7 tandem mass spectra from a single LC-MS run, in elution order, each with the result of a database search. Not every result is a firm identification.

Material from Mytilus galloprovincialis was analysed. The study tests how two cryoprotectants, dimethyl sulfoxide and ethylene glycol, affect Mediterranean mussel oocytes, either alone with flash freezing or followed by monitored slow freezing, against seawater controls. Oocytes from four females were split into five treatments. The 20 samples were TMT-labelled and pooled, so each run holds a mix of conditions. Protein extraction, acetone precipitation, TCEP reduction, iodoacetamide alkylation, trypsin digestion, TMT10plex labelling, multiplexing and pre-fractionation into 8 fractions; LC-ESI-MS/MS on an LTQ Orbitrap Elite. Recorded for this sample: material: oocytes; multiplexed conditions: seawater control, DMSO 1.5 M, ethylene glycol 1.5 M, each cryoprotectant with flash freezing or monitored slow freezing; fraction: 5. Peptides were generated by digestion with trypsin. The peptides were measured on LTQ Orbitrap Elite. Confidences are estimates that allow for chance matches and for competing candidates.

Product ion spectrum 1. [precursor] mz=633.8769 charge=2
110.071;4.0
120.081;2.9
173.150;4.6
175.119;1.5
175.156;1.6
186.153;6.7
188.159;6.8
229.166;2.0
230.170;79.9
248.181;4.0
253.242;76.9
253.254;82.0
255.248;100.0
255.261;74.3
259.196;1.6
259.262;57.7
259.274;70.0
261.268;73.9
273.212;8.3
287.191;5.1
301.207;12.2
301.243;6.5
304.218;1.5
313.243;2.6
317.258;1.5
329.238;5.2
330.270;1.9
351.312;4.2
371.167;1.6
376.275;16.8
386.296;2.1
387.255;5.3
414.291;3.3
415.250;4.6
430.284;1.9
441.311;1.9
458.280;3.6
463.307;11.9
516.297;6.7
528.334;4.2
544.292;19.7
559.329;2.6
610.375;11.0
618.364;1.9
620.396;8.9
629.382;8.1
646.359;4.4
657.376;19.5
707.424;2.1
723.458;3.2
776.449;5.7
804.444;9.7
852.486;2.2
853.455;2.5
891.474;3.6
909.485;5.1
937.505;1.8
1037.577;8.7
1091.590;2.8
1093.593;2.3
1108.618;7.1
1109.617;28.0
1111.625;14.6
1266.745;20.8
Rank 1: [TMT6plex]-GQELFSK[TMT6plex] (favoured, 80%)
Annotation: [(120.08, "imm(F)"), (230.17, "cleaved tag"), (259.20, "a1"), (287.19, "b1"), (376.28, "y1"), (387.26, "a2"), (415.25, "b2"), (463.31, "y2"), (516.30, "a3"), (544.29, "b3"), (610.38, "y3"), (629.38, "a4"), (657.38, "b4"), (723.46, "y4"), (776.45, "a5"), (804.44, "b5"), (891.47, "b6"), (1266.75, "prec")]

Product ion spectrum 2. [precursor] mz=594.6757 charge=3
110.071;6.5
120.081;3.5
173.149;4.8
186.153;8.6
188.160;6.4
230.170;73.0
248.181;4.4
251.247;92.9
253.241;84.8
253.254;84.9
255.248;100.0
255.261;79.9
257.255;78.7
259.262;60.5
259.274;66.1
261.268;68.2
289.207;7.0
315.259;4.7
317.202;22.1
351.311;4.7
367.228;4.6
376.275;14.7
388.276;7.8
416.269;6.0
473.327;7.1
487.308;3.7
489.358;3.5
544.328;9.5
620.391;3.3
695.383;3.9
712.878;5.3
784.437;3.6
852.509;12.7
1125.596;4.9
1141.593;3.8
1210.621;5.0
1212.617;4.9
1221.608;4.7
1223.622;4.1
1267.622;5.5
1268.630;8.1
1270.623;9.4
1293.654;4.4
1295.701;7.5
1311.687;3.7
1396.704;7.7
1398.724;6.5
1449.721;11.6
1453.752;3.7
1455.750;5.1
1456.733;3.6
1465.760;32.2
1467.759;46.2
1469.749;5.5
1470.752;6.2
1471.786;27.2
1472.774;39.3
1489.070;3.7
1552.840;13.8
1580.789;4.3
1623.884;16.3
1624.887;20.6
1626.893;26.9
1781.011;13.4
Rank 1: [TMT6plex]-SVAGIGSEVQNLK[TMT6plex] and a sodium ion in place of a proton (+21.982 Da), position not fixed by the fragments (uncertain, 40%)
Annotation: [(230.17, "cleaved tag"), (289.21, "a1"), (317.20, "b1"), (376.28, "y1"), (388.28, "a2"), (416.27, "b2"), (487.31, "b3"), (489.36, "y2"), (544.33, "b4"), (1125.60, "y8"), (1293.65, "b11"), (1295.70, "y10")]

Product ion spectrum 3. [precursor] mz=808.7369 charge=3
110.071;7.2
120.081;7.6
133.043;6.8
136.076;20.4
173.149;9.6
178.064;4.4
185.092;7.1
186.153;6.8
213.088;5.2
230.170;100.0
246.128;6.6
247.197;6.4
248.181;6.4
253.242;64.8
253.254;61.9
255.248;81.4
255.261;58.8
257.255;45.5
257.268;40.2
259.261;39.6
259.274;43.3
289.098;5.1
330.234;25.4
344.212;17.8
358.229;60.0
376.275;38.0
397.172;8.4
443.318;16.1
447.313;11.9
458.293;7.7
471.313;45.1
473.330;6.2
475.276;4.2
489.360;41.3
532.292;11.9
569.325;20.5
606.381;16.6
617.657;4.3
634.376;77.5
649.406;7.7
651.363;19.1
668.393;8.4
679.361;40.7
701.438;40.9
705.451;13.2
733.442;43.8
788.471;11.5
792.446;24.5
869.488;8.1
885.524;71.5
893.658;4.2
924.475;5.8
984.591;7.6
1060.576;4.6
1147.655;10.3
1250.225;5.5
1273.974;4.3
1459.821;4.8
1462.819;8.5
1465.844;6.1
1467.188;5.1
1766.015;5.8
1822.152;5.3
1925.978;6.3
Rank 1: [TMT6plex]-GTSGFLC[Carbamidomethyl]QSC[Carbamidomethyl]LN[Deamidated]GYTTAK[TMT6plex] (favoured, 65%)
Annotation: [(120.08, "imm(F)"), (133.04, "imm(C(cam))"), (136.08, "imm(Y)"), (230.17, "cleaved tag"), (376.28, "y1"), (447.31, "y2"), (475.28, "b3"), (532.29, "b4"), (649.41, "y4"), (651.36, "a5"), (679.36, "b5"), (792.45, "b6"), (869.49, "y6")]

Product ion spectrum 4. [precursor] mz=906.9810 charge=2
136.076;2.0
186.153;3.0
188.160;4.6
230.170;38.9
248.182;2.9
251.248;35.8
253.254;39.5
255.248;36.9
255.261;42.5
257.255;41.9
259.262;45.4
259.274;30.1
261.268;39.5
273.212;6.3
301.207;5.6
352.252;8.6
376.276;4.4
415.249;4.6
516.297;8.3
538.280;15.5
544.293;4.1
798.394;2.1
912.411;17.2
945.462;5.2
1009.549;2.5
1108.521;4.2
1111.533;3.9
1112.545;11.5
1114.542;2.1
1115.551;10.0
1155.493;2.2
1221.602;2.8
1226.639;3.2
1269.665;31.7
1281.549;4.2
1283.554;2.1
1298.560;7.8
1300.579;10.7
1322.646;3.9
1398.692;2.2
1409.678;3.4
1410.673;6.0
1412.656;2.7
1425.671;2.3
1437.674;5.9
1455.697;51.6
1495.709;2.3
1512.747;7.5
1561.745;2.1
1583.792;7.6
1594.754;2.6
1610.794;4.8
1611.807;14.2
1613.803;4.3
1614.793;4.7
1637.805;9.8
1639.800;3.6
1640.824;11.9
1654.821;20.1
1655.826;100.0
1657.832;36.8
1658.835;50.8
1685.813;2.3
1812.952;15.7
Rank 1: none found

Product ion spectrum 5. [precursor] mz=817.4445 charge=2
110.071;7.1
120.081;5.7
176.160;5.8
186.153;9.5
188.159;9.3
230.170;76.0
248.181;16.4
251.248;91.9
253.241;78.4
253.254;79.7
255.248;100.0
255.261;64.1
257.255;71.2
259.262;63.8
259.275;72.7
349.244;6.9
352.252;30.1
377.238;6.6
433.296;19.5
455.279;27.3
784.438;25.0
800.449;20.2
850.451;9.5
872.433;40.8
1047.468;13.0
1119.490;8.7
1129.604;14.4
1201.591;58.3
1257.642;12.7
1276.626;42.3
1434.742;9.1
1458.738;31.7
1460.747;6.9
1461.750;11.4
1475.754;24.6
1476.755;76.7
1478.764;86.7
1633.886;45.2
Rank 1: [TMT6plex]-FTGLSDITDGK[TMT6plex] with a sodium ion in place of a proton (+21.982 Da) (unlocalised) (outside chance, 35%)
Annotation: [(120.08, "imm(F)"), (230.17, "cleaved tag"), (349.24, "a1"), (377.24, "b1"), (433.30, "y2"), (784.44, "y5"), (850.45, "b6"), (1201.59, "b9"), (1257.64, "y10"), (1633.89, "prec")]

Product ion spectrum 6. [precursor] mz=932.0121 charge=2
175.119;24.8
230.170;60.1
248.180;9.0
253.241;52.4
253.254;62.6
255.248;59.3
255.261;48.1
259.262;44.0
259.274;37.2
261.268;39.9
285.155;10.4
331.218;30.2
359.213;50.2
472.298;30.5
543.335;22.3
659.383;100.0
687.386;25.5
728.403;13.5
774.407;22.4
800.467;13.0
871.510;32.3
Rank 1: [TMT6plex]-ELASGLAFAN[Deamidated]GVQISR (probable, 90%)
Elemental formula: C79[13C]4H136N21[15N]O26 | Order not fixed by the main ion series: S4-G5, F8-A9, G11-S15
Annotation: [(175.12, "y1"), (230.17, "cleaved tag"), (285.16, "internal GVQ"), (331.22, "a1"), (359.21, "b1"), (472.30, "b2"), (543.34, "b3"), (659.38, "y6"), (687.39, "b5"), (774.41, "y7"), (800.47, "b6"), (871.51, "b7")]

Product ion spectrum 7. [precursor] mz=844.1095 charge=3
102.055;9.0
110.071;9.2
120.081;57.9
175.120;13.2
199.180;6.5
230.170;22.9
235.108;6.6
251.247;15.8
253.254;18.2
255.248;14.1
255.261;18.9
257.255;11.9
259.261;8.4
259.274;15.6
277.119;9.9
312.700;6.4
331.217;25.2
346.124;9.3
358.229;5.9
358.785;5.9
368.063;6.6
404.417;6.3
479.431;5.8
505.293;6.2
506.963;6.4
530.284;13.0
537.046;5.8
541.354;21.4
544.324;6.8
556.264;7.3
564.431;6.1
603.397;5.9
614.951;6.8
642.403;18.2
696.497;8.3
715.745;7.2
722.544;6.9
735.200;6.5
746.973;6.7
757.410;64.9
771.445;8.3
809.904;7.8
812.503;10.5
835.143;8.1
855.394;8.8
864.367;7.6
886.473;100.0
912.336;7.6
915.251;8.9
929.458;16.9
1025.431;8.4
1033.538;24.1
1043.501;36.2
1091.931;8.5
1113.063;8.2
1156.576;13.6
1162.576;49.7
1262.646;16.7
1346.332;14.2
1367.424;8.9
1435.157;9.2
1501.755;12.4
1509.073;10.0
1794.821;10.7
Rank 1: [TMT6plex]-TPLTEDFEVIINGN[Deamidated]GGLHAFR (secure, 98%)
Elemental formula: C111[13C]4H177N28[15N]O35 | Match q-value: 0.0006 | Order not fixed by the main ion series: P2-L3, V9-I10, G13-N14, G15-L17, H18-F20
Annotation: [(102.06, "imm(E)"), (110.07, "imm(H)"), (120.08, "imm(F)"), (175.12, "y1"), (230.17, "cleaved tag"), (277.12, "internal FE"), (331.22, "b1"), (346.12, "internal TED"), (530.28, "y4"), (541.35, "b3"), (556.26, "internal PLTED"), (642.40, "b4"), (757.41, "y7"), (771.45, "b5"), (886.47, "b6"), (929.46, "y9"), (1033.54, "b7"), (1043.50, "y10"), (1156.58, "y11"), (1162.58, "b8")]